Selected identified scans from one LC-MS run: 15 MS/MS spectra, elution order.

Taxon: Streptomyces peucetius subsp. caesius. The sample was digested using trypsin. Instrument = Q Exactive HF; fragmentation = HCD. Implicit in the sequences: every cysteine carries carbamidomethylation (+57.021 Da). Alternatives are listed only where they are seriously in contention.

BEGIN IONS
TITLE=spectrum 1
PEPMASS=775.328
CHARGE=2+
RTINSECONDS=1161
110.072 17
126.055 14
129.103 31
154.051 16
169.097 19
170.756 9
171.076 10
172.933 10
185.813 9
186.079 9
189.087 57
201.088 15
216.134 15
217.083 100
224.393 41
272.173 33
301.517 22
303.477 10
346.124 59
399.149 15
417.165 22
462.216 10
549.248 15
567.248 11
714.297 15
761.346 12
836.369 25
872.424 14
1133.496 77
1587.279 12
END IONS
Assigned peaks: 549.25: y5 | 836.37: y8 +SAE | 1133.50: y11 +PAE | 567.25: y11^2 | 217.08: b2 +SE | 346.12: b3 +E | 417.17: b4 +A | 714.30: b7 +PAE | 399.15: b4-18 | 189.09: a2 | 169.10: internal AP | 201.09: internal EA | 216.13: internal SK
Rank 1: SEEAPAESAEESKDA (0.90)
Calculated mass: 1548.6427 Da; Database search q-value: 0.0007; Order not fixed by the main ion series: S1-E2, P5-E7, S8-E10, E11-A15

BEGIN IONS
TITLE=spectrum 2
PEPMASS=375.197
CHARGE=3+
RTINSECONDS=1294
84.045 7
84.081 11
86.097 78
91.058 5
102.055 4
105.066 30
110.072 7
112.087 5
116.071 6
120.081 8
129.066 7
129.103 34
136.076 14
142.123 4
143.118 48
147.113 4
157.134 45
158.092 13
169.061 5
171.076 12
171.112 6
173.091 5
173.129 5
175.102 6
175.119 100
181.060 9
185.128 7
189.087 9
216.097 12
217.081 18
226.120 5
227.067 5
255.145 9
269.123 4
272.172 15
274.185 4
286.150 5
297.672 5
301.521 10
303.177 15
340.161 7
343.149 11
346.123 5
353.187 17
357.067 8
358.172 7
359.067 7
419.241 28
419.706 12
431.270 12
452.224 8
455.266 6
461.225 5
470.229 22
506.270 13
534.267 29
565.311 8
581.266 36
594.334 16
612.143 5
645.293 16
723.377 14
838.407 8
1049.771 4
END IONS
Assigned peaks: 175.12: y1 +R | 303.18: y2 +Q | 431.27: y3 +K | 594.33: y4 +Y | 297.67: y4^2 | 723.38: y5 +E | 838.41: y6 +D | 419.71: y6^2 | 470.23: y7^2 +T | 185.13: b2 +AL | 158.09: y1-17 | 286.15: y2-17 | 353.19: y5-18^2 | 461.23: y7-18^2 | 157.13: a2 | 189.09: internal TD-28 | 217.08: internal TD | 346.12: internal TDE | 84.05: Imm-E-18 | 84.08: Imm-K-17 | 86.10: Imm-L/I | 102.06: Imm-E | 112.09: Imm-R-17 | 136.08: Imm-Y
Rank 1: ALTDEYKQR (0.99)
Calculated mass: 1122.5669 Da; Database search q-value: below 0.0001; Order not fixed by the main ion series: A1-L2

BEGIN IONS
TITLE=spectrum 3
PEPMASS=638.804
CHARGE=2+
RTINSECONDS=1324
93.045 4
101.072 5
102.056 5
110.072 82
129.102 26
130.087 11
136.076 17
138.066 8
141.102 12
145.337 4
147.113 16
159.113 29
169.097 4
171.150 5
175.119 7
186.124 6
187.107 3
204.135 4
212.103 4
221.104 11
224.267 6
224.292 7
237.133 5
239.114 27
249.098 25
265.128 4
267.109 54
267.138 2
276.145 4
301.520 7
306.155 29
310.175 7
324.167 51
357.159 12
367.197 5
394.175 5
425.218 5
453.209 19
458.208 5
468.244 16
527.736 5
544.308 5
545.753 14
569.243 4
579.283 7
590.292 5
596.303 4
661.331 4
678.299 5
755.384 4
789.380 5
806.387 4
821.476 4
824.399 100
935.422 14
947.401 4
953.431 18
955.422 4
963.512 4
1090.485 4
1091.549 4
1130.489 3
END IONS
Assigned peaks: 147.11: y1 +K | 310.18: y2 +Y | 367.20: y3 +G | 468.24: y4 +T | 596.30: y5 +Q | 824.40: y7 +PM | 953.43: y8 +E | 545.75: y9^2 +H | 187.11: b2 +SV | 324.17: b3 +H | 453.21: b4 +E | 1130.49: b10 | 129.10: y1-18 | 130.09: y1-17 | 806.39: y7-18 | 935.42: y8-18 | 169.10: b2-18 | 306.16: b3-18 | 159.11: a2 | 237.13: internal VH | 239.11: internal HE-28 | 249.10: internal HE-18 | 267.11: internal HE | 357.16: internal PMQ | 458.21: internal PMQT | 101.07: Imm-Q | 102.06: Imm-E | 110.07: Imm-H | 136.08: Imm-Y
Rank 1: SVHEPMQTGYK (0.99)
Calculated mass: 1275.5918 Da; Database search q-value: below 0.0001; Order not fixed by the main ion series: S1-V2, P5-M6

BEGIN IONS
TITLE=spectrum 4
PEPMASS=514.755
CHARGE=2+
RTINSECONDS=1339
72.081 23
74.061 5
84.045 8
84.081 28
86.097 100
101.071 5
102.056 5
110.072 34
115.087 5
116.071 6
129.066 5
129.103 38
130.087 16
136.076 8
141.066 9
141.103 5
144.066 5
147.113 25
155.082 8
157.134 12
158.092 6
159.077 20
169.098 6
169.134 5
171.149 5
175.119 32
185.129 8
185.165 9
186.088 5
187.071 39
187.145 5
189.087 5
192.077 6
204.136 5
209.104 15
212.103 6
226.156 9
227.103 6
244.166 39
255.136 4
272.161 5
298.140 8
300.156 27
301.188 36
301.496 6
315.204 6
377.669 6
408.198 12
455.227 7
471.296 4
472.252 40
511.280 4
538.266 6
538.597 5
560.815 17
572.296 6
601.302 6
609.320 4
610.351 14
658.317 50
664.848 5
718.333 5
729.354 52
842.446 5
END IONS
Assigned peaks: 175.12: y1 +R | 472.25: y4 +PAE | 658.32: y6 +EG | 729.35: y7 +A | 842.45: y8 +L | 187.07: b2 +DA | 300.16: b3 +L | 158.09: y1-17 | 455.23: y4-17 | 159.08: a2 | 272.16: a3 | 141.10: internal PA-28 | 155.08: internal GP | 157.13: internal AL-28 | 169.10: internal PA | 185.13: internal AL | 298.14: internal PAE | 84.05: Imm-E-18 | 86.10: Imm-L/I | 102.06: Imm-E
Rank 1: DALAEGPAER (0.98)
Calculated mass: 1027.4934 Da; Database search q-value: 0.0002; Order not fixed by the main ion series: D1-A2, E5-G6, P7-E9

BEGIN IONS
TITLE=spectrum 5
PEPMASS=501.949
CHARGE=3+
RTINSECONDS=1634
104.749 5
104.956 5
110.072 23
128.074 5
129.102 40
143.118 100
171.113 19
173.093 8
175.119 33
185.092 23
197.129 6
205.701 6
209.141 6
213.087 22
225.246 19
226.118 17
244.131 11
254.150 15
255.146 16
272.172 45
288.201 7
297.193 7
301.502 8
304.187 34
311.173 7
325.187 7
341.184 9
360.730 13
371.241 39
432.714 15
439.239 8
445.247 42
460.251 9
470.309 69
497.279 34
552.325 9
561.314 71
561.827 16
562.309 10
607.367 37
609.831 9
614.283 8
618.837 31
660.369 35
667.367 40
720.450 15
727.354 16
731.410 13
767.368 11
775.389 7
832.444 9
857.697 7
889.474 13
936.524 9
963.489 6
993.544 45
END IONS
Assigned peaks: 175.12: y1 +R | 272.17: y2 +P | 371.24: y3 +V | 470.31: y4 +V | 607.37: y5 +H | 304.19: y5^2 | 720.45: y6 +L | 360.73: y6^2 | 936.52: y8 +SE | 993.54: y9 +G | 497.28: y9^2 | 618.84: y11^2 +DK | 667.37: y12^2 +P | 445.25: y12^3 | 171.11: b2 +AV | 255.15: y2-17 | 128.07: y2-17^2 | 460.25: y8-17^2 | 552.33: y10-18^2 | 609.83: y11-18^2 | 143.12: a2 | 185.09: internal PD-28 | 197.13: internal VP | 213.09: internal PD | 244.13: internal DK | 341.18: internal PDK | 110.07: Imm-H
Rank 1: AVPDKGSELHVVPR (0.99)
Calculated mass: 1502.8205 Da; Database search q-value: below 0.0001; Order not fixed by the main ion series: A1-V2, D4-K5, S7-E8

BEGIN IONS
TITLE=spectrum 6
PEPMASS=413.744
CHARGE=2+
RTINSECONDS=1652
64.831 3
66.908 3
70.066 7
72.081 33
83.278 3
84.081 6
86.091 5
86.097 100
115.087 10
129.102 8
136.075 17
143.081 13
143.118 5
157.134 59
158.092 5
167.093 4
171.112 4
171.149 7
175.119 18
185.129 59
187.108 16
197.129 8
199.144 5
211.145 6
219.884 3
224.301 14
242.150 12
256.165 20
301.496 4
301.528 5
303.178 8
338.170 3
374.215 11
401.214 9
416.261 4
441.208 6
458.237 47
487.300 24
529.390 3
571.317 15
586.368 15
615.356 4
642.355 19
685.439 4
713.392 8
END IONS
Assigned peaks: 175.12: y1 +R | 401.21: y3 +PE | 458.24: y4 +G | 571.32: y5 +L | 642.36: y6 +A | 713.39: y7 +A | 185.13: b2 +LA | 256.17: b3 +A | 158.09: y1-17 | 441.21: y4-17 | 157.13: a2 | 115.09: internal AA-28 | 143.08: internal AA | 143.12: internal LG-28 | 171.11: internal LG | 242.15: internal ALG | 70.07: Imm-P | 86.10: Imm-L/I
Rank 1: LAALGPER (0.99)
Calculated mass: 825.4709 Da; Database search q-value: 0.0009; Order not fixed by the main ion series: P6-E7

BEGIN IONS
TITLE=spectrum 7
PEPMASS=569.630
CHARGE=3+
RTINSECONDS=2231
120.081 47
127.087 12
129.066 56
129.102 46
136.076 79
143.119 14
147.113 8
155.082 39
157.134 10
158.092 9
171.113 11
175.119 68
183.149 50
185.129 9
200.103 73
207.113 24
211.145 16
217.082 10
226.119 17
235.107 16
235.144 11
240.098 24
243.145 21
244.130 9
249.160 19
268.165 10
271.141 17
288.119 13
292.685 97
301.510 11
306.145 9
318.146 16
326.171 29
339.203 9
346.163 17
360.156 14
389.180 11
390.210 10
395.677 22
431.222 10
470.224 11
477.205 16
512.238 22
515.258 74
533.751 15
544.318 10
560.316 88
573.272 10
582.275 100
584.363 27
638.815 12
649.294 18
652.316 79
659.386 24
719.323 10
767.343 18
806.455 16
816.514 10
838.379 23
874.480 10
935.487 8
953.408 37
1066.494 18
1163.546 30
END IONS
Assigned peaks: 175.12: y1 +R | 390.21: y3 +NT | 560.32: y5 +GI | 659.39: y6 +V | 806.46: y7 +F | 935.49: y8 +E | 158.09: y1-17 | 243.15: y4-18^2 | 470.22: b4-18 | 120.08: Imm-F
Rank 1: ETKEQGVEFVGINTR (0.90)
Calculated mass: 1705.8635 Da; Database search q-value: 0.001; Order not fixed by the main ion series: E1-V7, G11-I12, N13-T14
Looks chimeric with: AGAAYLPLDADHPQDR (3+), giving 129.07: b2 | 200.10: b3 | 271.14: b4 | 515.26: y4 | 652.32: y5 | 767.34: y6 | 838.38: y7 | 953.41: y8 | 1066.49: y9 | 1163.55: y10

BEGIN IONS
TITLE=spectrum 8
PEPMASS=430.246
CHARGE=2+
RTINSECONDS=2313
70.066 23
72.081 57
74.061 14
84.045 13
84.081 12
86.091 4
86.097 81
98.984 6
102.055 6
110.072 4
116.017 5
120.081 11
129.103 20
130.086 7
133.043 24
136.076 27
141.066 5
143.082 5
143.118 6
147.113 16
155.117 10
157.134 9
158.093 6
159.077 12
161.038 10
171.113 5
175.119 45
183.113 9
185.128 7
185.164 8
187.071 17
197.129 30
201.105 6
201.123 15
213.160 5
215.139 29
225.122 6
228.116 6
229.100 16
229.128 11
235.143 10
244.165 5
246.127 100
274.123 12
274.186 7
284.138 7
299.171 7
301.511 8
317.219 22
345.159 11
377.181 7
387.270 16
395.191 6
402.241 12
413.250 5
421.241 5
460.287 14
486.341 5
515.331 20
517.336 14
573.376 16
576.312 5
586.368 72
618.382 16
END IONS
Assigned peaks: 175.12: y1 +R | 515.33: y4 +LNI | 586.37: y5 +A | 274.12: b2 +CL | 345.16: b3 +A | 158.09: y1-17 | 133.04: a1 | 246.13: a2 | 421.24: p-18^2 | 299.17: internal ALN | 86.10: Imm-L/I
Rank 1: CLALNIR (0.98)
Calculated mass: 858.4746 Da; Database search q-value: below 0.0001; Order not fixed by the main ion series: C1-L2, L4-I6

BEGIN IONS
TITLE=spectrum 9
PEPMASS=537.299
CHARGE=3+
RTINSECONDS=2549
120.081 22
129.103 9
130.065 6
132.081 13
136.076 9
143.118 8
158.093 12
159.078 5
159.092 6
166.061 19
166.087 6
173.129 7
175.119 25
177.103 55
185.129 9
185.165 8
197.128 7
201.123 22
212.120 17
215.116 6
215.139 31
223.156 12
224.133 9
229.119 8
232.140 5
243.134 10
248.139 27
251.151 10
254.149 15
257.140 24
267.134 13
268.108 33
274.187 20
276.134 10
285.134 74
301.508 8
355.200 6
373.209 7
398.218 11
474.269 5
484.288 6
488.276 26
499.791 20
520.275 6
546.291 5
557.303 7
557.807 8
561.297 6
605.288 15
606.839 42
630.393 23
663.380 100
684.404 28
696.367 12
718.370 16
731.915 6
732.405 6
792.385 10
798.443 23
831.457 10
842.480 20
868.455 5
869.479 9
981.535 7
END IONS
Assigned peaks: 175.12: y1 +R | 232.14: y2 +G | 630.39: y6 | 373.21: y7^2 +D | 842.48: y8 +P | 499.79: y9^2 +R | 557.30: y10^2 +D | 606.84: y11^2 +V | 663.38: y12^2 +L | 731.92: y13^2 +H | 488.28: y13^3 | 285.13: b2 +FH | 398.22: b3 +L | 158.09: y1-17 | 215.12: y2-17 | 257.14: a2 | 185.13: internal AL | 223.16: internal HL-28 | 251.15: internal HL | 484.29: internal LVDR | 120.08: Imm-F | 557.81: y10^2 iso1
Rank 1: FHLVDRPDTALLGR (0.99)
Calculated mass: 1608.8736 Da; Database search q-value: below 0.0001; Order not fixed by the main ion series: T9-L12

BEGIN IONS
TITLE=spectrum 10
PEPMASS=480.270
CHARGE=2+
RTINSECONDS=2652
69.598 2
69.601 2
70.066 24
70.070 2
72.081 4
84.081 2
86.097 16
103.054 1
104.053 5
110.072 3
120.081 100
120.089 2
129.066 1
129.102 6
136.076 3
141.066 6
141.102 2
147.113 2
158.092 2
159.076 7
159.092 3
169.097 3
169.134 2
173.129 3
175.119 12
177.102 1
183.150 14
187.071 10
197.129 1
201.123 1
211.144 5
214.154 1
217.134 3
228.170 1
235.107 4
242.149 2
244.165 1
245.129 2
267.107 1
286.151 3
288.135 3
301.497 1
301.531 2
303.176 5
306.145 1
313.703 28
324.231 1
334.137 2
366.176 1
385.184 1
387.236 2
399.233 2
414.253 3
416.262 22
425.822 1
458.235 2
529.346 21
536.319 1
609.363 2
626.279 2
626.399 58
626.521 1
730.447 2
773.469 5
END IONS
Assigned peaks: 175.12: y1 +R | 303.18: y2 +Q | 416.26: y3 +L | 529.35: y4 +I | 626.40: y5 +P | 313.70: y5^2 | 773.47: y6 +F | 387.24: y6^2 | 187.07: b2 +AD | 334.14: b3 +F | 158.09: y1-17 | 286.15: y2-17 | 399.23: y3-17 | 159.08: a2 | 306.15: a3 | 183.15: internal PI-28 | 211.14: internal PI | 214.15: internal LQ-28 | 217.13: internal FP-28 | 242.15: internal LQ | 245.13: internal FP | 324.23: internal PIL | 70.07: Imm-P | 86.10: Imm-L/I | 120.08: Imm-F
Rank 1: ADFPILQR (0.99)
Calculated mass: 958.5236 Da; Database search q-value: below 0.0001; Order not fixed by the main ion series: A1-D2

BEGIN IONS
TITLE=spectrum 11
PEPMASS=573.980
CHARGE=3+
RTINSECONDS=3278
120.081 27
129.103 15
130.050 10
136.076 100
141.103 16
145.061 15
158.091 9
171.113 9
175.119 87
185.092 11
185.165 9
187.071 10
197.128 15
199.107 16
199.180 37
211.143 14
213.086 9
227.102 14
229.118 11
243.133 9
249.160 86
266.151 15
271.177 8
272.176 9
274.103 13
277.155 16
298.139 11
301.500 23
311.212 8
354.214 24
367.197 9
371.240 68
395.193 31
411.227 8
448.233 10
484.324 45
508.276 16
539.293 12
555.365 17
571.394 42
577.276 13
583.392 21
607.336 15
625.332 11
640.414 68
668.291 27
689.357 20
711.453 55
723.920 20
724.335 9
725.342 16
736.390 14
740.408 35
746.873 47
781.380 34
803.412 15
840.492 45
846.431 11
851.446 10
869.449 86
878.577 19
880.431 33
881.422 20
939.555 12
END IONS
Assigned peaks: 175.12: y1 +R | 371.24: y3 +PV | 484.32: y4 +L | 583.39: y5 +V | 640.41: y6 +G | 711.45: y7 +A | 840.49: y8 +E | 939.56: y9 +V | 723.92: y14^2 | 145.06: b2 +SG | 274.10: b3 +E | 668.29: b7 | 781.38: b8 +L | 158.09: y1-17 | 354.21: y3-17 | 266.15: internal PPA | 298.14: internal PAE | 395.19: internal EPPA | 411.23: internal PAEL | 508.28: internal PPAEL
Rank 1: SGEPPAELVEAGVLPVR (0.99)
Calculated mass: 1718.9203 Da; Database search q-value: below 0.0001; Order not fixed by the main ion series: S1-G2, P4-E7, P15-V16

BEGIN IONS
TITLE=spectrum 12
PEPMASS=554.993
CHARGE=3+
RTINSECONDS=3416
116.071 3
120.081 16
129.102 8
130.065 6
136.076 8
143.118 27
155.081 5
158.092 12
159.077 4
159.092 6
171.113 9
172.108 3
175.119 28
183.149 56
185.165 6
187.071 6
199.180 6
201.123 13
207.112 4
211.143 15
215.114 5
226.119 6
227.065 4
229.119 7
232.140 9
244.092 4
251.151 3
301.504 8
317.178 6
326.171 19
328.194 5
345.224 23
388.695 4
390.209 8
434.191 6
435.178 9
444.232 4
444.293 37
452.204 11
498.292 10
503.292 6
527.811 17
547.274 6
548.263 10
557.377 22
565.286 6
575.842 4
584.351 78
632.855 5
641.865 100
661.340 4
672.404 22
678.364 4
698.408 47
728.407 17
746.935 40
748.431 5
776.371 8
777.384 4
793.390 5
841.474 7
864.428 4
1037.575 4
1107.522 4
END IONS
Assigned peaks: 175.12: y1 +R | 390.21: y4 +SGA | 503.29: y5 +L | 728.41: y7 +PQ | 527.81: y10^2 +GRL | 584.35: y11^2 +L | 641.87: y12^2 +D | 698.41: y13^2 +L | 746.94: y14^2 +P | 498.29: y14^3 | 171.11: b2 +GL | 158.09: y1-17 | 1037.58: y10-17 | 575.84: y11-17^2 | 632.86: y12-18^2 | 143.12: a2 | 183.15: internal LP-28 | 201.12: internal LS | 211.14: internal LP | 226.12: internal PQ | 229.12: internal LD | 326.17: internal PLD
Rank 1: GLPLDLGRLPQLSGAR (0.98)
Calculated mass: 1661.9577 Da; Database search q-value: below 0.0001; Order not fixed by the main ion series: G1-L2, G7-L9, P10-Q11, S13-A15
Looks chimeric with: QWHIIDAQDIVLGR (3+), giving 232.14: y2 | 345.22: y3 | 444.29: y4 | 452.20: b3 | 557.38: y5 | 565.29: b4 | 672.40: y6 | 1107.52: b9

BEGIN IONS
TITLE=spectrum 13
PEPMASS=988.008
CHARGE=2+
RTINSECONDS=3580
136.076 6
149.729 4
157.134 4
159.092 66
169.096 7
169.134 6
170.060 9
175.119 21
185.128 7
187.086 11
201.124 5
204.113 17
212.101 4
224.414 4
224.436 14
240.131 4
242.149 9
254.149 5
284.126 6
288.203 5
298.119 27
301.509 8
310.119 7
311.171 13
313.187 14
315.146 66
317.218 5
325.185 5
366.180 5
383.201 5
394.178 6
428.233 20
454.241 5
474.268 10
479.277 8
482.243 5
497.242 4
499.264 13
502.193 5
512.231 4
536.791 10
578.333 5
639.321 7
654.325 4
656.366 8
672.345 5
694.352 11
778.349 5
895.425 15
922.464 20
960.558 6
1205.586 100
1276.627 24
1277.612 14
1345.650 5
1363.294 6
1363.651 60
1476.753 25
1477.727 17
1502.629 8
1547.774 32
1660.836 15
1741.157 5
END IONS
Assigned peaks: 175.12: y1 +R | 288.20: y2 +L | 694.35: y6 | 922.46: y8 +VE | 1205.59: y11 +PAD | 1276.63: y12 +A | 1363.65: y13 +S | 1476.75: y14 +L | 1547.77: y15 +A | 1660.84: y16 +I | 315.15: b2 +WQ | 428.23: b3 +I | 499.26: b4 +A | 1345.65: y13-18 | 298.12: b2-17 | 482.24: b4-17 | 157.13: internal IA-28 | 169.10: internal AP | 185.13: internal IA | 201.12: internal LS | 242.15: internal QI | 284.13: internal PAD | 313.19: internal QIA | 159.09: Imm-W
Rank 1: WQIALSAPADVEMSSTLR (0.99)
Calculated mass: 1973.9881 Da; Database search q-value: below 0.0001; Order not fixed by the main ion series: W1-Q2, P8-D10, V11-E12, M13-T16

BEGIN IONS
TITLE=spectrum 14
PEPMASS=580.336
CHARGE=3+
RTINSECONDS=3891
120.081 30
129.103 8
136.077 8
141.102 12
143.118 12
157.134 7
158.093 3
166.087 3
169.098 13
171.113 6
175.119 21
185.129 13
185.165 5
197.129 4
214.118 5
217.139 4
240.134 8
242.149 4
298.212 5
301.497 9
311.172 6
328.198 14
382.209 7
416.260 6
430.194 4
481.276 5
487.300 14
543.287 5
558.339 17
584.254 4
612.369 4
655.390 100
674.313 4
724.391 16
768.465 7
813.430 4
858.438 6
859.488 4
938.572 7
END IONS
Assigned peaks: 175.12: y1 +R | 416.26: y4 +AAV | 487.30: y5 +A | 558.34: y6 +A | 655.39: y7 +P | 328.20: y7^2 | 768.47: y8 +L | 938.57: y10 +GL | 185.13: b2 +IA | 298.21: b3 +L | 858.44: b9 | 158.09: y1-17 | 157.13: a2 | 141.10: internal PA-28 | 143.12: internal GI-28 | 169.10: internal PA | 171.11: internal GI | 214.12: internal AAA | 240.13: internal PAA | 242.15: internal AAV | 311.17: internal PAAA | 382.21: internal PAAAA | 481.28: internal PAAAAV
Rank 1: IALMDSGIGLLPAAAAVR (0.99)
Calculated mass: 1737.9811 Da; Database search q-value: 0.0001; Order not fixed by the main ion series: I1-A2, M4-I8, A15-V17

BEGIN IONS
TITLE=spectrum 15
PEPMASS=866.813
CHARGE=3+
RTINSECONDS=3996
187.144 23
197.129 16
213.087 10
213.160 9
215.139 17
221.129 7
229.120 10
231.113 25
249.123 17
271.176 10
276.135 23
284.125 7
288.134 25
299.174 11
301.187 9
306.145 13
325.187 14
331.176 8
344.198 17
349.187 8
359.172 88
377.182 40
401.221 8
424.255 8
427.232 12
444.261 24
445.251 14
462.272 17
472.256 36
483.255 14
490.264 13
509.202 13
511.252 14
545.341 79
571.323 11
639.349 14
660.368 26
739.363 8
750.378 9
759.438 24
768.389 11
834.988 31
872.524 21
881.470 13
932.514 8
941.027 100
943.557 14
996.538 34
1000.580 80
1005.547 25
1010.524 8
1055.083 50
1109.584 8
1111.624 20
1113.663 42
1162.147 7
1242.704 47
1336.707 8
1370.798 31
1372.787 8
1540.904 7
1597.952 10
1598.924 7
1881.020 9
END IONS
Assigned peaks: 545.34: y5 | 660.37: y6 +D | 759.44: y7 +V | 872.52: y8 +L | 943.56: y9 +A | 1000.58: y10 +G | 1113.66: y11 +I | 1242.70: y12 +E | 1370.80: y13 +K | 1540.90: y15 +GL | 834.99: y17^2 +AG | 941.03: y19^2 +PD | 1005.55: y20^2 +E | 1055.08: y21^2 +V | 1111.62: y22^2 +I | 1162.15: y23^2 +T | 276.14: b3 +AGF | 377.18: b4 +T | 490.26: b5 +I | 271.18: y2-17 | 932.51: y19-17^2 | 996.54: y20-18^2 | 359.17: b4-18 | 472.26: b5-18 | 571.32: b6-18 | 349.19: a4 | 462.27: a5 | 187.14: internal TI-28 | 197.13: internal TI-18 | 213.09: internal PD | 213.16: internal IV | 215.14: internal TI | 221.13: internal FT-28 | 229.12: internal VE | 231.11: internal FT-18 | 249.12: internal FT | 284.13: internal PDA | 288.13: internal GFT-18 | 299.17: internal AGGL | 306.15: internal GFT | 511.25: internal PDAGGL
Rank 1: AGFTIVEPDAGGLKEIGALVDSGLLR (0.99)
Calculated mass: 2597.4065 Da; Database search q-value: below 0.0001; Order not fixed by the main ion series: A1-F3, P8-D9, A10-G11, G12-L13, S22-R26